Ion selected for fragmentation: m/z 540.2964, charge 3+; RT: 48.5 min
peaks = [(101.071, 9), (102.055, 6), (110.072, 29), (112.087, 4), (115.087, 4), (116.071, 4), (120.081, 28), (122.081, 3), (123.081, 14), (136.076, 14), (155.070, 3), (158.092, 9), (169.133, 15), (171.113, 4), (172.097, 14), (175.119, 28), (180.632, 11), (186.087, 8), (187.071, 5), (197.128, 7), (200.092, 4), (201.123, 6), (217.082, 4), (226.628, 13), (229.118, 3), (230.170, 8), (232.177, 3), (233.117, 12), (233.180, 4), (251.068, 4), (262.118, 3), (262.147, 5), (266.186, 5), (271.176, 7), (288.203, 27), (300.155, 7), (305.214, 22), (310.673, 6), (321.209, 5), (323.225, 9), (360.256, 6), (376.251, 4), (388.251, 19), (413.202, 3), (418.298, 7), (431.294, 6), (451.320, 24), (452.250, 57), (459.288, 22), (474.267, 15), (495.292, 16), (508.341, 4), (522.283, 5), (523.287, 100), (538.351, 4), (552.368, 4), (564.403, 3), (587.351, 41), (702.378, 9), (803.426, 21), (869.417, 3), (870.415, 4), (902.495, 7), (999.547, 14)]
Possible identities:
* [+304.2071]-M[+15.9949]APPVTDLGELR, 0.99
Modified residues: a TMTpro tag on the N-terminus and oxidation on M1
Formula: C64[13C]7H120N16[15N]2O22S
Calculated monoisotopic mass: 1617.8721 Da
Precursor error: -2.9 ppm
Intensity explained: 59%
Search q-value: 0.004
Species: Homo sapiens
Observed mass: 1617.867 Da
Specificity: one end was not made by the enzyme
Fragment ions:
y1	175.12
y2	288.20
y4	474.27
y5	587.35
y6	702.38
y7	803.43
y8	902.50
y9	999.55
b1	452.25
b2	523.29
y1-NH3	158.09
y2-NH3	271.18
b2-CH4SO	459.29
a2	495.29
internal-PV-CO	169.13
internal-LG	171.11
internal-GE	187.07
internal-PV	197.13
internal-VT	201.12
internal-TD	217.08
internal-DL	229.12
internal-LGE	300.16
internal-PVTD	413.20
imm E	102.06
imm R-NH3	112.09
tag ion	305.21

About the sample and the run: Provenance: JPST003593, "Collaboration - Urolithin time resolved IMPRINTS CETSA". Material from Homo sapiens was analysed. Time-resolved IMPRINTS-CETSA was used to profile changes in protein thermal stability and abundance in HEK293 cells treated with urolithin. Cells from three biological replicates treated with DMSO or urolithin for 30 min, 2 h, 6 h and 12 h were heated and multiplexed with TMT16 labels, and each multiplex was fractionated before LC-MS. Conditions of this sample: strain: HEK293; material: cells; fraction: 8. Protease used: trypsin. Run on Q Exactive, fragmented with HCD.